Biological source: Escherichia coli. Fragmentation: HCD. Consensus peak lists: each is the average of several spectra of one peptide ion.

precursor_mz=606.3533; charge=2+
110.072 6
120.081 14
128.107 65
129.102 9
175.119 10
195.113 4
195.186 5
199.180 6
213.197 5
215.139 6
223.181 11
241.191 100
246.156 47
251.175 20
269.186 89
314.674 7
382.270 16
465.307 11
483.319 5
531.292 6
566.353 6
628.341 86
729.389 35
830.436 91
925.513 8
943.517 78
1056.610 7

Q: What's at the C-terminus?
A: R, that is, arginine.

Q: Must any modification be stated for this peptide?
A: The answer is yes: acetylation on the N-terminus.

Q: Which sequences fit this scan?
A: {"[+42.0106]-LLLTTPGIDAR": "confident, 99%"}

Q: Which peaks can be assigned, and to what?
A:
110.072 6 ?
120.081 14 ?
128.107 65 a1
129.102 9 ?
175.119 10 y1
195.113 4 ?
195.186 5 ?
199.180 6 ?
213.197 5 ?
215.139 6 internal LT
223.181 11 ?
241.191 100 a2
246.156 47 y2
251.175 20 b2-H2O
269.186 89 b2
314.674 7 y6^2
382.270 16 b3
465.307 11 b4-H2O
483.319 5 b4
531.292 6 y5
566.353 6 b5-H2O
628.341 86 y6
729.389 35 y7
830.436 91 y8
925.513 8 y9-H2O
943.517 78 y9
1056.610 7 y10

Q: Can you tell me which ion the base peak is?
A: m/z 241.191 corresponds to a2, i.e. the first 2 residues (LL), charge 1+, minus CO.

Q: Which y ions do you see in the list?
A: y1, y2, y5, y6, y7, y8, y9 and y10.